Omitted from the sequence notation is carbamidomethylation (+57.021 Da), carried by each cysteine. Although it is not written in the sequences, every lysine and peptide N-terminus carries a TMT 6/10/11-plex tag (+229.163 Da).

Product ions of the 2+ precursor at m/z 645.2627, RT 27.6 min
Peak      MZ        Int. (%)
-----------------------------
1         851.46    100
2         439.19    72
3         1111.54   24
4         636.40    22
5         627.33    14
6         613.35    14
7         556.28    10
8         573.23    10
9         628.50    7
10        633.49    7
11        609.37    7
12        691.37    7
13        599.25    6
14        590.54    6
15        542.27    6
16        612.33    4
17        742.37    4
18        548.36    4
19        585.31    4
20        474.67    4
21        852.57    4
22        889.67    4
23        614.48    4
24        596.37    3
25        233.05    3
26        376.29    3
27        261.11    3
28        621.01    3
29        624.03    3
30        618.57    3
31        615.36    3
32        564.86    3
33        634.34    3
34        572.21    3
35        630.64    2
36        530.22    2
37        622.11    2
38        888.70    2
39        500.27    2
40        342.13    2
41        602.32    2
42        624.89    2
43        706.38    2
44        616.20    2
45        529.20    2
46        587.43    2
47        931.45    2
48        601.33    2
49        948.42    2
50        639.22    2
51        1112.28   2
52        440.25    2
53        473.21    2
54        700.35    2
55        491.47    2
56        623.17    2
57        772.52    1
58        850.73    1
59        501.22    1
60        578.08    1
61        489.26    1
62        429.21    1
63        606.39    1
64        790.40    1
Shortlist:
1. EACTCPYC | 99%
PTMs: only the fixed ones
Formula: C49[13C]4H81N12[15N]O18S3
Theoretical neutral mass: 1288.5089 Da
Matched intensity: 58%
Cleavages seen: 4 of 7
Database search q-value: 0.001
Observed mass: 1288.511 Da
Fragment ions: {"y2": 342.13, "y3": 439.19, "y3 isotope": 440.25, "b3-NH3": 573.23, "y4": 599.25, "precursor-H2O++": 636.40, "b4": 691.37, "b5": 851.46, "b5 isotope": 852.57, "b6": 948.42, "b7": 1111.54}

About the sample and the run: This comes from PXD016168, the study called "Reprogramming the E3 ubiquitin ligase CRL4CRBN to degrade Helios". Sample: Homo sapiens. Experimental condition: run type: fraction series; strain: Jurkat; material: cells; health: T-cell acute lymphoblastic leukemia cell line; time: 4 hours; tmt channels: vehicle (DMSO) x3, ALV1 1 µM, ALV2 1 µM; fraction: 14. Proteins were digested with trypsin. Acquisition: CID on Orbitrap Fusion Lumos. The fragment scans are low resolution (about ±0.5 m/z).